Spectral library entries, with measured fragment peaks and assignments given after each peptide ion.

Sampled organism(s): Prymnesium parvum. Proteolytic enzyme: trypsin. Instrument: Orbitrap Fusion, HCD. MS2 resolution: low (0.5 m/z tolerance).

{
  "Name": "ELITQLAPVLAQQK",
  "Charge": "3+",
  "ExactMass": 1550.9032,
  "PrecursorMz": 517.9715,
  "mz_array": [129.20,130.10,136.15,147.17,169.05,175.11,176.15,197.17,215.13,230.11,243.04,284.17,310.26,313.26,330.30,338.10,343.13,356.28,385.19,386.16,392.26,414.34,421.25,427.91,439.49,454.23,457.17,472.30,474.27,509.29,549.26,567.37,587.29,637.31,680.46,686.44,698.45,759.38,783.45,783.82],
  "intensity_array": [15,9,12,12,37,12,9,44,25,24,10,8,18,10,9,9,26,10,11,20,31,9,21,9,12,12,12,9,51,16,9,33,64,10,11,32,14,19,100,24],
  "label": ["","","","y1","","","","","a2","","b2","","","","","","","b3","b7²⁺ or y3-H2O","y3-NH3","y7²⁺","","","y8²⁺","","","b4 or y4-NH3","","y4","","","b5-H2O","y5","","b6-H2O","y6","b6","","y7",""]
}
ID confidence: 0.99

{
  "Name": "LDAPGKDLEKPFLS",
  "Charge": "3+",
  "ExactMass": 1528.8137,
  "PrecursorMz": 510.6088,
  "mz_array": [129.22,136.10,141.10,147.09,155.12,157.18,158.11,159.09,166.10,175.05,183.12,185.18,186.07,187.10,201.13,213.09,217.12,229.04,233.20,245.11,276.12,283.19,358.25,463.28,486.31,549.35,563.30,591.29,615.68,616.01,651.34,687.43,688.26,688.60,708.97,720.49,768.35,773.51,835.55,948.61],
  "intensity_array": [42,28,18,11,15,42,15,25,17,13,35,17,18,11,51,10,23,100,12,32,13,25,27,24,19,13,32,12,17,26,15,13,11,13,10,10,12,17,28,16],
  "label": ["","","","","","","","","","","","","","","a2","","","b2","","","","","","y4","","","","y5","","y11²⁺","y12²⁺","","","","y13²⁺","y6","","","","y8"]
}
ID confidence: 0.99

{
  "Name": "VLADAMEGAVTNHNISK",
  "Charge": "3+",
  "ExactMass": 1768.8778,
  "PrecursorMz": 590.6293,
  "mz_array": [136.05,143.09,147.18,157.18,173.14,175.15,185.20,187.02,201.10,213.20,234.18,240.12,258.16,261.09,276.18,284.18,313.17,318.10,343.19,353.20,371.24,405.23,461.34,518.15,520.82,534.25,585.30,598.33,697.33,712.39,779.43,810.44,813.45,912.55,923.48,980.52,1040.58,1067.60,1151.61,1169.62],
  "intensity_array": [19,12,9,11,38,21,100,13,36,42,21,29,68,8,21,8,7,9,43,7,39,9,11,7,7,18,8,10,85,8,15,86,25,18,9,76,42,85,8,32],
  "label": ["","","y1","","","","a2","","","b2","y2","","","","","b3","","","","","a4","","y4","","","","y11²⁺","y5","","","y15²⁺","","y7","y8","","","y10","","y11-H2O","y11"]
}
ID confidence: 0.99